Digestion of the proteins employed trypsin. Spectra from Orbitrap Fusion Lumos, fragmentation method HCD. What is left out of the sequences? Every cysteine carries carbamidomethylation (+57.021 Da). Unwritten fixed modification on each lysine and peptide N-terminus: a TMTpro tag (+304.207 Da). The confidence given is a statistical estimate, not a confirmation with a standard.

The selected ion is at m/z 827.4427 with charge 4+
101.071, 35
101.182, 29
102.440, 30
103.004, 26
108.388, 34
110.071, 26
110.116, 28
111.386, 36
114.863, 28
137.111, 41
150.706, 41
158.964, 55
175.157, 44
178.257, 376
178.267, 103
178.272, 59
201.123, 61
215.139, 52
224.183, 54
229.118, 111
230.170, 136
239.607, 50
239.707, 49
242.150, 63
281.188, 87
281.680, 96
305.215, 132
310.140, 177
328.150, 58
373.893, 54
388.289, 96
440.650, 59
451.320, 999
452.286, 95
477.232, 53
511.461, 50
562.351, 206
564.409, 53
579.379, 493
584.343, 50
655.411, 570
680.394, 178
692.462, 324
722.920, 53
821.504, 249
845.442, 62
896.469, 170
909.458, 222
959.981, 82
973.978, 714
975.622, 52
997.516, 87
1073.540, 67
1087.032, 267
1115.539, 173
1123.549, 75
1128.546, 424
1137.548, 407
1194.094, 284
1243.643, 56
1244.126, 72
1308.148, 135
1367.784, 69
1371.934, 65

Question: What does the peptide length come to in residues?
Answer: The peptide has 22 residues.

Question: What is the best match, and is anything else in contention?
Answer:
- FLDTDTICYRVEEPETLVELQK, confident, 99%

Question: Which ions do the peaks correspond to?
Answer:
m/z 451.320: y1 +K
m/z 579.379: y2 +Q
m/z 692.462: y3 +L
m/z 821.504: y4 +E
m/z 452.286: b1 +F
m/z 680.394: b3 +LD
m/z 896.469: b5 +TD
m/z 997.516: b6 +T
m/z 909.458: b12²⁺
m/z 973.978: b13²⁺ +E
m/z 1087.032: b15²⁺ +PE
m/z 1137.548: b16²⁺ +T
m/z 1194.094: b17²⁺ +L
m/z 1308.148: b19²⁺ +VE
m/z 562.351: y2-NH3
m/z 281.680: y2-NH3²⁺
m/z 1128.546: b16-H2O²⁺
m/z 201.123: internal LD-CO
m/z 215.139: internal TI
m/z 229.118: internal LD
m/z 242.150: internal LQ
m/z 310.140: internal PET-H2O
m/z 328.150: internal PET
m/z 101.071: immonium Q
m/z 305.215: whole tag

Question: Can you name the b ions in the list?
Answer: b1, b3, b5, b6, b12, b13, b15, b16, b17 and b19.